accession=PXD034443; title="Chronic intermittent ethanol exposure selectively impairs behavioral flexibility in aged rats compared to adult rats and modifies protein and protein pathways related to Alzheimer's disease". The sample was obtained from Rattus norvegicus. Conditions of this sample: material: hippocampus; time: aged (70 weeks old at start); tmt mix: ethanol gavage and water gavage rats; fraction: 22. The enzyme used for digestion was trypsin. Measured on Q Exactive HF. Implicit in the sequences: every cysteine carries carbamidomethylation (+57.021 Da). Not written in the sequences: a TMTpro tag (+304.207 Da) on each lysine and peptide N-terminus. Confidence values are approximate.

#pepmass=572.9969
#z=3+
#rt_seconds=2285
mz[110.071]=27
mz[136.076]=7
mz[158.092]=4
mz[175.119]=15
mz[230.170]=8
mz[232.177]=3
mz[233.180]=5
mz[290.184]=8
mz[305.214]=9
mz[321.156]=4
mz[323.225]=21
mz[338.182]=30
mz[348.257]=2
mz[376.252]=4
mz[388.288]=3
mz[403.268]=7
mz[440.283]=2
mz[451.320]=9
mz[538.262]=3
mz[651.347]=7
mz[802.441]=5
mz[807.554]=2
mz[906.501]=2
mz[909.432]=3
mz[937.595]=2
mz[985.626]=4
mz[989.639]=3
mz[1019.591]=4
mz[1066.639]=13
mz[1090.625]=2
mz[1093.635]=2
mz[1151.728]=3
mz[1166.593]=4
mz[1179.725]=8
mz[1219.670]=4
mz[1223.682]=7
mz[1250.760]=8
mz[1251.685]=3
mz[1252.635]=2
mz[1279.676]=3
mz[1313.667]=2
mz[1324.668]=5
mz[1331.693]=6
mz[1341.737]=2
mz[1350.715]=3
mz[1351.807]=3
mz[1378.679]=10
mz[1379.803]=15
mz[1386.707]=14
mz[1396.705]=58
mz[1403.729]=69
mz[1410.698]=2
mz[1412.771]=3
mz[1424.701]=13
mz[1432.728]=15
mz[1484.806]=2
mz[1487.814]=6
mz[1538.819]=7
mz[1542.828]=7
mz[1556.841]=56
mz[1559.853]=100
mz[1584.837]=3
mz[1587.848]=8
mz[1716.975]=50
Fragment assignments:
| m/z | ion |
|---|---|
| 175.119 | y1 |
| 338.182 | y2 |
| 538.262 | y4 |
| 651.347 | y5 |
| 909.432 | y7 |
| 1341.737 | y8 |
| 376.252 | b1 |
| 937.595 | b3 |
| 1066.639 | b4 |
| 1179.725 | b5 |
| 1250.760 | b6 |
| 1379.803 | b7 |
| 158.092 | y1-NH3 |
| 321.156 | y2-NH3 |
| 348.257 | a1 |
| 1151.728 | a5 |
| 1351.807 | a7 |
| 1716.975 | prec |
| 136.076 | imm Y |
| 305.214 | cleaved tag |
Call: AKEEIAEYR (99%)
PTMs: only the fixed ones | Formula: C64[13C]14H127N15[15N]4O23 | Monoisotopic mass: 1715.9703 Da | Matched intensity: 26% | Backbone bonds with an ion: 8 of 8 | From protein: Neurofilament medium polypeptide (Nefm, P12839) | Neutral mass: 1715.969 Da | Termini: one end was not made by the enzyme